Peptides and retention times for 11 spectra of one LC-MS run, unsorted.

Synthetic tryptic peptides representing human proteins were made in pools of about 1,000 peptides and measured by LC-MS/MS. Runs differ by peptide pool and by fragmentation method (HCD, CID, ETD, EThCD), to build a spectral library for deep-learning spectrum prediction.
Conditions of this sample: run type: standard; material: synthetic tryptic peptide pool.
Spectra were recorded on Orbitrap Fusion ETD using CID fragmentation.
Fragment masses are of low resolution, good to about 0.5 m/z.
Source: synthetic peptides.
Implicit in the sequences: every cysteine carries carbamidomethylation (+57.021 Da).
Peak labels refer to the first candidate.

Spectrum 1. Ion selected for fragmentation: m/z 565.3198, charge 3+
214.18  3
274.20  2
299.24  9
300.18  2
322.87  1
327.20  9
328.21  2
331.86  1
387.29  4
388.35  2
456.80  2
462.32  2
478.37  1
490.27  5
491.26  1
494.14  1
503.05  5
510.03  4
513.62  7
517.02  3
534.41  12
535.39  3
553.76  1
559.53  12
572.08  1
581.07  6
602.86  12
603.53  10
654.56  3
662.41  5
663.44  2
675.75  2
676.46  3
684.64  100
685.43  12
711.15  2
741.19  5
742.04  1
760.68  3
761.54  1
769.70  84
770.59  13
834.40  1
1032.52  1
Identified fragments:
387.29 y3
534.41 y4
662.41 y5
510.03 y8^2
602.86 y9^2
684.64 y10^2
741.19 y11^2
769.70 y12^2
513.62 y12^3
214.18 b3
327.20 b4
490.27 b5
676.46 b6
1032.52 b9
517.02 b9^2
581.07 b10^2
654.56 b11^2
711.15 b12^2
299.24 a4
462.32 a5
559.53 prec-H2O^3
491.26 b5 iso1
535.39 y4 iso1
663.44 y5 iso1
Best hit: GVGIYWKDLQFLVR [0.99]
RT (min): 53.1

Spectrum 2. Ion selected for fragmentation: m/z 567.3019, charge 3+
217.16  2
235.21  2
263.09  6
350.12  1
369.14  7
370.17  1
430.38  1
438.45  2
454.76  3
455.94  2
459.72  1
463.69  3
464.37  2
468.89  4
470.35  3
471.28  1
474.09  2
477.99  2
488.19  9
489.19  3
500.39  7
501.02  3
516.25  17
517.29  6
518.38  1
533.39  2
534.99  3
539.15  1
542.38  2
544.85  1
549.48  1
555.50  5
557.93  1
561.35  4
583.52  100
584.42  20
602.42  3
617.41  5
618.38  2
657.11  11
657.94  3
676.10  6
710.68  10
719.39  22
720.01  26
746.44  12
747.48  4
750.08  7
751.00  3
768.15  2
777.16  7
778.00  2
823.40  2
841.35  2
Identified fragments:
470.35 y4
617.41 y5
746.44 y6
602.42 y10^2
676.10 y11^2
719.39 y12^2
263.09 b2
542.38 b9^2
710.68 y12-H2O^2
471.28 y4 iso1
618.38 y5 iso1
747.48 y6 iso1
Best hit: FDSFDKTIEFPILK [0.99]
RT (min): 48.7

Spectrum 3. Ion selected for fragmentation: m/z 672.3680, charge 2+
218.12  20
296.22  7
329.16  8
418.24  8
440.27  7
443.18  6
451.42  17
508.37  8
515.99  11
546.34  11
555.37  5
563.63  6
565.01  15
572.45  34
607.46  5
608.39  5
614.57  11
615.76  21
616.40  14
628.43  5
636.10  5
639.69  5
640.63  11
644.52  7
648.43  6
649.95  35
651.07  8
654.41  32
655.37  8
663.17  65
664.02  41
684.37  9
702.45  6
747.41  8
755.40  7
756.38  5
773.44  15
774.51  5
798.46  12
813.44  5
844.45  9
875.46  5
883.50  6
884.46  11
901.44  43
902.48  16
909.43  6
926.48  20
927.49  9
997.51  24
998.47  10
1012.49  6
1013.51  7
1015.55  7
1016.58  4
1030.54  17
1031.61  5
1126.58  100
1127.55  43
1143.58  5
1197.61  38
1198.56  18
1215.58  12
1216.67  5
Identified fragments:
218.12 y2
418.24 y4
546.34 y6
702.45 y7
773.44 y8
844.45 y9
901.44 y10
451.42 y10^2
1030.54 y11
515.99 y11^2
1143.58 y12
572.45 y12^2
615.76 y13^2
443.18 b4
798.46 b8
926.48 b10
997.51 b11
1126.58 b12
1197.61 b13
329.16 y3-H2O
684.37 y7-H2O
755.40 y8-H2O
883.50 y10-H2O
884.46 y10-NH3
1012.49 y11-H2O
1013.51 y11-NH3
296.22 b3-H2O
909.43 b10-NH3
663.17 prec-H2O^2
774.51 y8 iso1
902.48 y10 iso1
927.49 b10 iso1
998.47 b11 iso1
1031.61 y11 iso1
1127.55 b12 iso1
1198.56 b13 iso1
Best hit: LSLEGAARGAAEAK [0.99]
RT (min): 26.6

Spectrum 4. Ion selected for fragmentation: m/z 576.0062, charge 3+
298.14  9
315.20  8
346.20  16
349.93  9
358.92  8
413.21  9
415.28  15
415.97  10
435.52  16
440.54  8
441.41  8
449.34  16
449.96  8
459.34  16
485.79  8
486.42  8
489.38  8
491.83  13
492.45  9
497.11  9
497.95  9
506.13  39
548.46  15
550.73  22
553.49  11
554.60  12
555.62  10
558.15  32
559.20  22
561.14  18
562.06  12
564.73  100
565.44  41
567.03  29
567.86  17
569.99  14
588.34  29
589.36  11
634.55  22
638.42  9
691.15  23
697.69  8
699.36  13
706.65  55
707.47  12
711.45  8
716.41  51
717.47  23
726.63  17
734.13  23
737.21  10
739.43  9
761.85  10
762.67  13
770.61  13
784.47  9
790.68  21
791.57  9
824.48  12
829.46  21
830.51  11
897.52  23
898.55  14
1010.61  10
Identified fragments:
346.20 y3
459.34 y4
588.34 y5
716.41 y6
829.46 y7
415.28 y7^2
706.65 y12^2
770.61 y13^2
315.20 b2
784.47 b6
897.52 b7
449.34 b7^2
1010.61 b8
506.13 b8^2
634.55 b10^2
691.15 b11^2
726.63 b12^2
790.68 b13^2
699.36 y6-NH3
298.14 b2-NH3
440.54 b7-H2O^2
589.36 y5 iso1
717.47 y6 iso1
830.51 y7 iso1
898.55 b7 iso1
Best hit: WQLRSLLLQELAQK [0.99]
RT (min): 50.2

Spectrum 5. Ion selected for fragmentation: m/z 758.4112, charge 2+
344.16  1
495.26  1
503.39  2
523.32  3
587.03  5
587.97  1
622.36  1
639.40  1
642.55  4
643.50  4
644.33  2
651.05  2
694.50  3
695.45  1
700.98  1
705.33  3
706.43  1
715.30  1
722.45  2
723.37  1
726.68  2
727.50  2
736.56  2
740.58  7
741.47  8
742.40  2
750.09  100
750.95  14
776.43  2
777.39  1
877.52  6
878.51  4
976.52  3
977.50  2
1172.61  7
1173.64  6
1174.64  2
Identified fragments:
705.33 y6
776.43 y7
877.52 y8
976.52 y9
1172.61 y11
587.03 y11^2
694.50 y13^2
740.58 b7
523.32 b5-NH3
706.43 y6 iso1
777.39 y7 iso1
878.51 y8 iso1
977.50 y9 iso1
1173.64 y11 iso1
Best hit: QSQPVVTASDISKR [0.99]
RT (min): 22.3

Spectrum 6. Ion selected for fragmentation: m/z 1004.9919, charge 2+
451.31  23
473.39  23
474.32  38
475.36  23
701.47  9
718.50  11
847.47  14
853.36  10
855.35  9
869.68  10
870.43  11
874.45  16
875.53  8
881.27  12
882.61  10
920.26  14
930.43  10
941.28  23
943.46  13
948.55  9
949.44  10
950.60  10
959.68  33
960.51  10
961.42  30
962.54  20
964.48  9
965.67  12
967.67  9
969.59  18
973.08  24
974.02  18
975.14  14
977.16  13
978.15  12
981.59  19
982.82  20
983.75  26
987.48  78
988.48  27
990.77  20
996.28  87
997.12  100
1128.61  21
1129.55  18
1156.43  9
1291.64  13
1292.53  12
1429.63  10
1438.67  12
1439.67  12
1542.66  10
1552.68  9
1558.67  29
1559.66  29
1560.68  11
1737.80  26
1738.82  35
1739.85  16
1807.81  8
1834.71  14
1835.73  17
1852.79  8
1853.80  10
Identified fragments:
451.31 y3
853.36 y6
981.59 y7
1128.61 y8
1291.64 y9
1438.67 y10
1737.80 y12
869.68 y12^2
1852.79 y13
718.50 b5
881.27 b6
1156.43 b8
1429.63 b10
1558.67 b11
964.48 y7-NH3
701.47 b5-NH3
996.28 prec-H2O^2
1129.55 y8 iso1
1292.53 y9 iso1
1439.67 y10 iso1
1559.66 b11 iso1
1738.82 y12 iso1
1853.80 y13 iso1
Best hit: RDWLFYFQCIEYIR [0.99]
RT (min): 55.4

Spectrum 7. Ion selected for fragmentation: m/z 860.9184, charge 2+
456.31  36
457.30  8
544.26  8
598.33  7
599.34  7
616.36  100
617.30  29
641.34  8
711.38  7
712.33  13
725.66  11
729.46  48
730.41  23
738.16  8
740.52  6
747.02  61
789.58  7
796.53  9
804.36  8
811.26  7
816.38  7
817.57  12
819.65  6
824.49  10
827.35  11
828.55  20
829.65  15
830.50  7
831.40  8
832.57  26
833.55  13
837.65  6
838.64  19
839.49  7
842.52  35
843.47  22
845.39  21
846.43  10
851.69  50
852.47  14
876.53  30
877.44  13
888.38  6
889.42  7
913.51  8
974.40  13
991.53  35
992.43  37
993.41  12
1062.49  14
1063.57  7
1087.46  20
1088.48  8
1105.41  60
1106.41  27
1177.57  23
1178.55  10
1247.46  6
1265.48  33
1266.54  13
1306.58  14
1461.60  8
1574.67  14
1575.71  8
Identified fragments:
456.31 y4
616.36 y5
729.46 y6
876.53 y7
991.53 y8
1062.49 y9
1177.57 y10
1306.58 y11
747.02 y12^2
796.53 y13^2
544.26 b4
845.39 b7
992.43 b8
1105.41 b9
1265.48 b10
1461.60 b12
1574.67 b13
598.33 y5-H2O
599.34 y5-NH3
711.38 y6-H2O
641.34 b5-H2O
712.33 b6-H2O
827.35 b7-H2O
974.40 b8-H2O
1087.46 b9-H2O
1247.46 b10-H2O
851.69 prec-H2O^2
457.30 y4 iso1
617.30 y5 iso1
846.43 b7 iso1
877.44 y7 iso1
993.41 b8 iso1
1063.57 y9 iso1
1106.41 b9 iso1
1178.55 y10 iso1
1266.54 b10 iso1
1575.71 b13 iso1
Best hit: EVWEDADFICPVLK [0.99]
RT (min): 49.7

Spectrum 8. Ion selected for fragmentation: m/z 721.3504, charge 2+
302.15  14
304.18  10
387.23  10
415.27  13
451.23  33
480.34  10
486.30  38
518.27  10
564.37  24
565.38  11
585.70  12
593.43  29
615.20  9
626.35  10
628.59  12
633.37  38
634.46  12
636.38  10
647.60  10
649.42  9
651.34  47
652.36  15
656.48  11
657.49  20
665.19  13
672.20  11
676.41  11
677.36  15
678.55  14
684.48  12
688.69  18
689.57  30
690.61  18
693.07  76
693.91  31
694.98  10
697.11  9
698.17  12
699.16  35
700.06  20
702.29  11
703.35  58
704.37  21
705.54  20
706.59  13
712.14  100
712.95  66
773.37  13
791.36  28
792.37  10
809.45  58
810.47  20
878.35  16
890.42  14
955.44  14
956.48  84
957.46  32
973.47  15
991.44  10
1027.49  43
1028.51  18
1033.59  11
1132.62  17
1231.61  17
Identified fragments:
304.18 y2
451.23 y3
564.37 y4
651.34 y5
809.45 y7
956.48 y8
1027.49 y9
302.15 b3
415.27 b4
486.30 b5
633.37 b6
791.36 b8
878.35 b9
991.44 b10
615.20 b6-H2O
702.29 b7-H2O
773.37 b8-H2O
973.47 b10-H2O
387.23 a4
712.14 prec-H2O^2
565.38 y4 iso1
634.46 b6 iso1
652.36 y5 iso1
810.47 y7 iso1
957.46 y8 iso1
1028.51 y9 iso1
Best hit: DADLAFSASLFER [0.99]
RT (min): 49.2

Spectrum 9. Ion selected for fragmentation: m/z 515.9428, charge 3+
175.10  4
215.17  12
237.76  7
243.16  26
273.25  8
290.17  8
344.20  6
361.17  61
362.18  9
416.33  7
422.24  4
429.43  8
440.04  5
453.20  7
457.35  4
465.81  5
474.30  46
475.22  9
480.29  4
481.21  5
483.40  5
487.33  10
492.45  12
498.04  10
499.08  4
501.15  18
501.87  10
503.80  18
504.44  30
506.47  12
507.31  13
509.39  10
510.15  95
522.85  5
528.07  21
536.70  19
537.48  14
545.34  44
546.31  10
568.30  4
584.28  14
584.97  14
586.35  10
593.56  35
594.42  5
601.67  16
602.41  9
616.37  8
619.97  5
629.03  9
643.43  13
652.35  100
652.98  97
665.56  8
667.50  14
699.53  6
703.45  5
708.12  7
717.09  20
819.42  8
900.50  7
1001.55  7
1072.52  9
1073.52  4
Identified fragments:
175.10 y1
290.17 y2
361.17 y3
474.30 y4
237.76 y4^2
545.34 y5
616.37 y6
703.45 y7
601.67 y11^2
652.35 y12^2
717.09 y13^2
243.16 b2
586.35 b5
422.24 b7^2
465.81 b8^2
1001.55 b9
501.15 b9^2
1072.52 b10
593.56 b11^2
629.03 b12^2
643.43 y12-H2O^2
568.30 b5-H2O
492.45 b9-H2O^2
619.97 b12-H2O^2
215.17 a2
510.15 prec-H2O^3
362.18 y3 iso1
475.22 y4 iso1
546.31 y5 iso1
1073.52 b10 iso1
Best hit: IETLEKESAALADR [0.99]
RT (min): 29.2

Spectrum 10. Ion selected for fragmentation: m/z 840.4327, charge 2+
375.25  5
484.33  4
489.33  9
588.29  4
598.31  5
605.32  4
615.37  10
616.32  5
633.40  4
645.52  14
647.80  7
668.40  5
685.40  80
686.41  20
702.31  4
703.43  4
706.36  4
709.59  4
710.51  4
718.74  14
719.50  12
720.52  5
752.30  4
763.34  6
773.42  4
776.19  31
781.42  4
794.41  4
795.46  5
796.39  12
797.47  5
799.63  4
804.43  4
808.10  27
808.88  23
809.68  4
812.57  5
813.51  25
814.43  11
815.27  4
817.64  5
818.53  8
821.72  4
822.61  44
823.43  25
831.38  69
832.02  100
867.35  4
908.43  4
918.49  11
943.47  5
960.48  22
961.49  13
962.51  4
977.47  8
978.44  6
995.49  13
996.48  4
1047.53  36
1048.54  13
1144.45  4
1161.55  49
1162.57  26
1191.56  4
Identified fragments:
375.25 y3
489.33 y4
588.29 y5
685.40 y6
813.51 y7
960.48 y8
1047.53 y9
1161.55 y10
645.52 y11^2
718.74 y12^2
776.19 y13^2
633.40 b5
867.35 b7
995.49 b8
1191.56 b10
668.40 y6-NH3
795.46 y7-H2O
796.39 y7-NH3
943.47 y8-NH3
615.37 b5-H2O
702.31 b6-H2O
977.47 b8-H2O
605.32 a5
831.38 prec-H2O^2
686.41 y6 iso1
797.47 y7-NH3 iso1
814.43 y7 iso1
961.49 y8 iso1
996.48 b8 iso1
1048.54 y9 iso1
1162.57 y10 iso1
Best hit: ENFKNSFQPVNSLR [0.99]
RT (min): 31.4

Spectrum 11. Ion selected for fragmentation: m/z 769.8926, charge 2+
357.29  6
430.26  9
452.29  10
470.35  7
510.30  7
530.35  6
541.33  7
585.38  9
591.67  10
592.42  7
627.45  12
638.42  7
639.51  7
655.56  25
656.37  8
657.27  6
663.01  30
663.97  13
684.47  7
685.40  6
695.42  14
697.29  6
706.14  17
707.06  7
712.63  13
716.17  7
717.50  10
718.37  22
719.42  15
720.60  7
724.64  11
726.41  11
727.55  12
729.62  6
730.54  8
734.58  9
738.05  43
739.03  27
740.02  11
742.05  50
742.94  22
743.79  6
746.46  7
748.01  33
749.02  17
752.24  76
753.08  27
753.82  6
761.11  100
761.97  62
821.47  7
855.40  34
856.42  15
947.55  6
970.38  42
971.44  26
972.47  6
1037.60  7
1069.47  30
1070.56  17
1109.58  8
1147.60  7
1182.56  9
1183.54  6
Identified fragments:
430.26 y4
718.37 y6
855.40 y7
970.38 y8
1069.47 y9
1182.56 y10
627.45 y11^2
663.01 y12^2
357.29 b4
470.35 b5
684.47 b7
821.47 b8
1109.58 b10
452.29 b5-H2O
761.11 prec-H2O^2
856.42 y7 iso1
971.44 y8 iso1
1070.56 y9 iso1
1183.54 y10 iso1
Best hit: TLAALVDHCQGPTR [0.99]
RT (min): 29.7